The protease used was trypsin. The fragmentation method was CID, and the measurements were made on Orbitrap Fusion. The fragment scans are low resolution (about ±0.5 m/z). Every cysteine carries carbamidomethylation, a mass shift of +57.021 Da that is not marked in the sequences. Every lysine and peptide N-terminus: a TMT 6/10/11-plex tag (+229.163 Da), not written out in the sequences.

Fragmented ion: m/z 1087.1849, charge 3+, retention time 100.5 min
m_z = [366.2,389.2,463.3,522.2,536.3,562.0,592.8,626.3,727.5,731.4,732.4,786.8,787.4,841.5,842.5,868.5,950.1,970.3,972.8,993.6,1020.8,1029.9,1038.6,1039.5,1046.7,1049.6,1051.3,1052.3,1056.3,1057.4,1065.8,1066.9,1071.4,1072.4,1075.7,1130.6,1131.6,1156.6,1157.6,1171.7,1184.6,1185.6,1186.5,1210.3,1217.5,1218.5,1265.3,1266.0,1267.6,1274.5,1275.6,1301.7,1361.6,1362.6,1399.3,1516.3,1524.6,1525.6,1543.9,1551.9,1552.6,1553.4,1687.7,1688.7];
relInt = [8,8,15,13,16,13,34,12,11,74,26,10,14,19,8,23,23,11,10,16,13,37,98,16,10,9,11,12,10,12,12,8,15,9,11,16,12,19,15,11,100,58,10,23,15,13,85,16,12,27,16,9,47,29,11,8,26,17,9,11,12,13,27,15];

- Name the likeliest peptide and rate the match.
  TREDGPWIPYQYYSGSCENTYSK, 0.99

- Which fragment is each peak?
  b4++ 366.2, y2 463.3, b7++ 536.3, b8++ 592.8, y3 626.3, y4 727.5, b4 731.4, b4 13C 732.4, b11++ 786.8, y5 841.5, y5 13C 842.5, b12++ 868.5, b13++ 950.1, y6 970.3, b14++ 993.6, y15-H2O++ or y15-NH3++ 1029.9, y15++ 1038.6, b16++ 1065.8, b7 1071.4, b7 13C 1072.4, y7 1130.6, y7 13C 1131.6, a8 1156.6, b8 1184.6, b8 13C 1185.6, b18++ 1210.3, y8 1217.5, y8 13C 1218.5, y19++ 1265.3, b19++ 1267.6, y9 1274.5, y9 13C 1275.6, y10 1361.6, y10 13C 1362.6, b21++ 1399.3, y11 1524.6, y11 13C 1525.6, y12 1687.7, y12 13C 1688.7

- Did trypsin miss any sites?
  Missed cleavages: 1; C-terminal to R2.

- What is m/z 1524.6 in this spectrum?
  m/z 1524.6 represents y11, namely the last 11 residues (YSGSCENTYSK), charge 1+.